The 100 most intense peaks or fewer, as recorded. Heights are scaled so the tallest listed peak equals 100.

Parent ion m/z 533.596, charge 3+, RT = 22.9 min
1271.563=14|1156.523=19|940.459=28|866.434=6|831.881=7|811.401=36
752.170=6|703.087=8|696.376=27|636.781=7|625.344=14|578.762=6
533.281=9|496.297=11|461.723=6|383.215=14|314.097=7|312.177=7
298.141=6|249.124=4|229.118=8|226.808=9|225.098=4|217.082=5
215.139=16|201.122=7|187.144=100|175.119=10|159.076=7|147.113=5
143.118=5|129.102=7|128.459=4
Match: TILDSEEDAELAHR - confident
PTMs: none
Chemical formula: C66H107N19O27
Intensity explained: 76%
Bond coverage: 11 of 13
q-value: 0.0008
Stretches of unproven order: T1-I2, S5-E6
What each peak is: y1 = 175.119, a2 = 187.144, internal LD-CO = 201.122, b2 = 215.139, internal SE = 217.082, internal LD = 229.118, y2 = 312.177, y3 = 383.215, y8-H2O²⁺ = 461.723, y4 = 496.297, y10²⁺ = 578.762, y5 = 625.344, y6 = 696.376, y7 = 811.401, y8 = 940.459, y10 = 1156.523, y11 = 1271.563

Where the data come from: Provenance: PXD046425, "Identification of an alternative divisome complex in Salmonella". The sample comes from Salmonella enterica subsp. enterica serovar Typhimurium str. SL1344. Experimental condition: strain: SL1344; material: membrane protein pull-down; genotype: deletion of PBP3SAL; medium: LB pH 4.6; time: mid-exponential phase; extract: NP-40 solubilised membrane proteins. Peptides were generated by digestion with trypsin. Instrument: Orbitrap Exploris 240.